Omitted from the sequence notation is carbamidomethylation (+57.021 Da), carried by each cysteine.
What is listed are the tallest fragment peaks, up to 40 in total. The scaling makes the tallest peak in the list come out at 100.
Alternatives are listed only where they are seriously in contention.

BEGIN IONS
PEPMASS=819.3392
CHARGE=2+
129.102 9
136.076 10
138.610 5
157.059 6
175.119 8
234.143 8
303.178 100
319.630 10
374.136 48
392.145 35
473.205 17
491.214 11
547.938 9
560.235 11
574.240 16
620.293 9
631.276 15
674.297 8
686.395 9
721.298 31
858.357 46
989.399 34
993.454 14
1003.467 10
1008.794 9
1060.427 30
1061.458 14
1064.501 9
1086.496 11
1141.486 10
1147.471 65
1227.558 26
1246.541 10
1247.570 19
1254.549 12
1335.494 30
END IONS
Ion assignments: 303.178 = y2, 1147.471 = y10, 374.136 = b3-H2O, 858.357 = y7, 392.145 = b3, 989.399 = y8, 721.298 = y6, 1060.427 = y9, 1335.494 = b12, 473.205 = b4-H2O, 574.240 = y10++, 631.276 = b6-H2O, 491.214 = b4, 560.235 = b5-H2O, 1246.541 = y11, 674.297 = y12++, 175.119 = y1
What it could be:
1. [Formyl]-DFTVSAMHGDMDQR, probable, 85%
Formula: C66H100N20O25S2 | Matched intensity: 71%

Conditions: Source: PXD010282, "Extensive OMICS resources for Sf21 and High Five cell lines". The study covers Spodoptera frugiperda and Trichoplusia ni. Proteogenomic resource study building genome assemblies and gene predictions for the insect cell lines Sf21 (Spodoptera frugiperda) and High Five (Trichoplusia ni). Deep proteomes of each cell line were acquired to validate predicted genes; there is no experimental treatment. Experimental condition: strain: High Five; material: cells; extract: tryptic peptides, high pH reversed-phase prefractionated; method: MaxQuant Andromeda peak list, HCD FTMS. Proteolysis: trypsin. Multiply charged fragments may be listed at their singly charged m/z, since the data were charge-deconvoluted.